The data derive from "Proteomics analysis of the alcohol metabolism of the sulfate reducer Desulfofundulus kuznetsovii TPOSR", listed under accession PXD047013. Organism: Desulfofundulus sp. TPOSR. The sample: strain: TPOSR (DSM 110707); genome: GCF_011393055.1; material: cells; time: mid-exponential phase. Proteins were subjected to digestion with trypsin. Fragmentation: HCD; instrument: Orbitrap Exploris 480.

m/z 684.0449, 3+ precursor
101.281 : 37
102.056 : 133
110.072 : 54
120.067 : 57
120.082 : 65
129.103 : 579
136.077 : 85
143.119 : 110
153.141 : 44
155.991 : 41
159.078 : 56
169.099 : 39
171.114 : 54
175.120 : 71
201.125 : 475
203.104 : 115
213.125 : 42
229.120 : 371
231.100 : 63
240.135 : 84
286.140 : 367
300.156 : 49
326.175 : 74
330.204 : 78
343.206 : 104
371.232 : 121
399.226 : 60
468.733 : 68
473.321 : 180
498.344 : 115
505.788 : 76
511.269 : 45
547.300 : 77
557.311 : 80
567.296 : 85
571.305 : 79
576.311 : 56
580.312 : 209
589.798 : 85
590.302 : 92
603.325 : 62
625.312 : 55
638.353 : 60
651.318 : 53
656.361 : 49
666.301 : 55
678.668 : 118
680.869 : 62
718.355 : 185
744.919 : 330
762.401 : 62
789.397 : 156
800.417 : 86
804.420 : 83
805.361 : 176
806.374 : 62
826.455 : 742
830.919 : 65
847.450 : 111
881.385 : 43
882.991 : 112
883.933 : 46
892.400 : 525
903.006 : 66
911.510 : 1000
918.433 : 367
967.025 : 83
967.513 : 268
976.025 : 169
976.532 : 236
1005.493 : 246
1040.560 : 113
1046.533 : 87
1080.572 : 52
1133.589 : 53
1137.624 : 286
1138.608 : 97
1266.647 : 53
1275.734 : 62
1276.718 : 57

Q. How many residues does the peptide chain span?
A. Peptide length = 19 residues.

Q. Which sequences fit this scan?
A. VEGLYGRPPAPIDPDVARK
Reliability: 99%

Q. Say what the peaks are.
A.
102.056 → imm E
129.103 → y1-H2O
136.077 → imm Y
143.119 → internal GL-CO
169.099 → internal PA
171.114 → internal GL
201.125 → a2
229.120 → b2
286.140 → b3
300.156 → internal EGL
326.175 → internal PID
343.206 → y6++
371.232 → a4
399.226 → b4
473.321 → y4
505.788 → y9++
638.353 → y12++
744.919 → y14++
789.397 → b15++
800.417 → y7
826.455 → y15++
882.991 → y16++
903.006 → y17-NH3++
911.510 → y17++
967.025 → y18-H2O++
967.513 → y18-NH3++
976.025 → y18++
976.532 → y18++ 13C
1040.560 → b10
1137.624 → b11

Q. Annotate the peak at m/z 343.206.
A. Identity of m/z 343.206: y6++ - the last 6 residues (PDVARK), charge 2+.

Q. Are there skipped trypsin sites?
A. Missed sites: 1, after R18.